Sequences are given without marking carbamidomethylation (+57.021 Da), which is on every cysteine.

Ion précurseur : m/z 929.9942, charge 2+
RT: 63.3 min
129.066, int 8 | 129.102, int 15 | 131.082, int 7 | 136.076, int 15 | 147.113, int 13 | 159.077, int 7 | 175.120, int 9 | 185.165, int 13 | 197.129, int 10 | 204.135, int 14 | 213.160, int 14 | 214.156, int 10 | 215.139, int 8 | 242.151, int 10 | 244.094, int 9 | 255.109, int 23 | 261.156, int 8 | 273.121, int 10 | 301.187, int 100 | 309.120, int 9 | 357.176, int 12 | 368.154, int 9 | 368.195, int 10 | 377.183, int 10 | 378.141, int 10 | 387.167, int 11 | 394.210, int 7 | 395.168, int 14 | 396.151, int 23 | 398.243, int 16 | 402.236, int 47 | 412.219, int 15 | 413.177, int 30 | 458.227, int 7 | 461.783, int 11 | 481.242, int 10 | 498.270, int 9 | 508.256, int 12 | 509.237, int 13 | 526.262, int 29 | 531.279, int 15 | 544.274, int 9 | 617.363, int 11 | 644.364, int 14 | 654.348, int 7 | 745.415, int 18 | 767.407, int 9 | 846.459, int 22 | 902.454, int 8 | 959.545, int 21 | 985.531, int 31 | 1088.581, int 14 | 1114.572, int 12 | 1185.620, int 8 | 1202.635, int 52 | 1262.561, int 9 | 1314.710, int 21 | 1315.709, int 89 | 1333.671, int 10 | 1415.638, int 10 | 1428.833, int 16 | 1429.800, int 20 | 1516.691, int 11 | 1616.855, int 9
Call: SANGTIINELTTLETPGK (99%)
Molecular formula: C79H135N21O30 | Calculated monoisotopic mass: 1857.9684 Da | Backbone bonds with an ion: 14 of 17 | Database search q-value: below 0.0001 | Residues whose order the peaks leave open: S1-A2, G4-I6
Explained peaks: 129.102 -> y1-H2O+ | 131.082 -> a2+ | 147.113 -> y1+ | 159.077 -> b2+ | 197.129 -> TI-H2O internal | 204.135 -> y2+ | 215.139 -> TI internal | 244.094 -> NE internal | 255.109 -> b3-H2O+ | 273.121 -> b3+ | 301.187 -> y3+ | 357.176 -> INE internal | 402.236 -> y4+ | 413.177 -> b5-H2O+ | 458.227 -> NELT internal | 526.262 -> b6-H2O+ | 531.279 -> y5+ | 544.274 -> b6+ | 644.364 -> y6+ | 745.415 -> y7+ | 846.459 -> y8+ | 959.545 -> y9+ | 1088.581 -> y10+ | 1114.572 -> b11+ | 1202.635 -> y11+ | 1315.709 -> y12+

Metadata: Protein cleavage by trypsin. The fragments were produced by HCD.